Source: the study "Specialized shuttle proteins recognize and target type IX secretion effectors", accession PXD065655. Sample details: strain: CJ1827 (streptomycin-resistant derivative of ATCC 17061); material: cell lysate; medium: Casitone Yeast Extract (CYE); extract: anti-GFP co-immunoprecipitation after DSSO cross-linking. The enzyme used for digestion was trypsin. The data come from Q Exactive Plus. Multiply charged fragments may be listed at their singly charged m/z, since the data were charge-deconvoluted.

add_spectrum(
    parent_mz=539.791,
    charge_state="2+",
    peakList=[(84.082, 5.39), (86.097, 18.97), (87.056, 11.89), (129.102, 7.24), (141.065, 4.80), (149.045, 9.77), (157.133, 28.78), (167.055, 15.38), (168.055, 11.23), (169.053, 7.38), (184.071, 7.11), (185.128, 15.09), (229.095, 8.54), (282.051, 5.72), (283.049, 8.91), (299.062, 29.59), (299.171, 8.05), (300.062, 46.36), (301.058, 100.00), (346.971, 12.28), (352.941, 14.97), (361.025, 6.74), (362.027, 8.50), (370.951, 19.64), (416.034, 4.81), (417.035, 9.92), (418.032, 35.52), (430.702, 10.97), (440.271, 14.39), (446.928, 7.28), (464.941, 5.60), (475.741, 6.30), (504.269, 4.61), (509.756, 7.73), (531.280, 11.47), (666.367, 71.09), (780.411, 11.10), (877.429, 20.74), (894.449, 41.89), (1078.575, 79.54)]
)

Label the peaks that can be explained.
440.271: y3
666.367: y5
780.411: y6
894.449: y7
504.269: y8 2+
185.128: b2
299.171: b3
129.102: y1-H2O
877.429: y7-NH3
157.133: a2
531.280: precursor-NH3 2+
1078.575: precursor
84.082: immonium K-NH3
86.097: immonium L/I
87.056: immonium N

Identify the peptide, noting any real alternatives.
* ALNNPEHRK, 0.99

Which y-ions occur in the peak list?
y3, y5, y6, y7 and y8.

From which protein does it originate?
Periplasmic beta-glucosidase (SAMN05444388_101366, A0A1M5GDM2), residues 367 to 375; the same sequence is also encoded elsewhere (other genes: 1).

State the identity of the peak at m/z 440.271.
m/z 440.271 corresponds to y3, i.e. the last 3 residues (HRK), charge 1+.